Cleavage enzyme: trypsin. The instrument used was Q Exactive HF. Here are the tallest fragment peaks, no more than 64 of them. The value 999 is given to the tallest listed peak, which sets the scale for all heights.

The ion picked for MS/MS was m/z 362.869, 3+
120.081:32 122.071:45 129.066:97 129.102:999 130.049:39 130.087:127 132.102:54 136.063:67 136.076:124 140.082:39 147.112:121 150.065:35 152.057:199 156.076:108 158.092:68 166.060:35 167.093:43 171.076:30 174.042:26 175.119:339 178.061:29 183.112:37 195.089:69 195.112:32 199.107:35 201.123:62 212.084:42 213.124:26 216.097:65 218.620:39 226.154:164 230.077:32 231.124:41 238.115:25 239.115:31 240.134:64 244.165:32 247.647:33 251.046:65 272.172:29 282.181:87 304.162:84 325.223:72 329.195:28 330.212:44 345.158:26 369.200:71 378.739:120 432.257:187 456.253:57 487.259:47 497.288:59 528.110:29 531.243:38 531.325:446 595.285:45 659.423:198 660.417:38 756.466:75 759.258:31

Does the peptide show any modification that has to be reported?
Nope.

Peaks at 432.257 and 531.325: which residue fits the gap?
Gap: 99.068 | Match: valine (V) | Residue mass: 99.068

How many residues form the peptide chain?
The peptide is 9 residues long.

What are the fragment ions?
158.092: y1-NH3; 175.119: y1; 216.097: b2; 304.162: y2; 325.223: internal-PKV; 330.212: y5++; 378.739: y6++; 432.257: y3; 531.325: y4; 659.423: y5; 756.466: y6

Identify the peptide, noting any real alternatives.
TNDPKVKER (high)

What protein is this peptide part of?
5-methyltetrahydropteroyltriglutamate--homocysteine S-methyltransferase (An04g01750, A0A254U220, Aspergillus niger), residues 404 to 412; number of other genes with the same peptide: 8.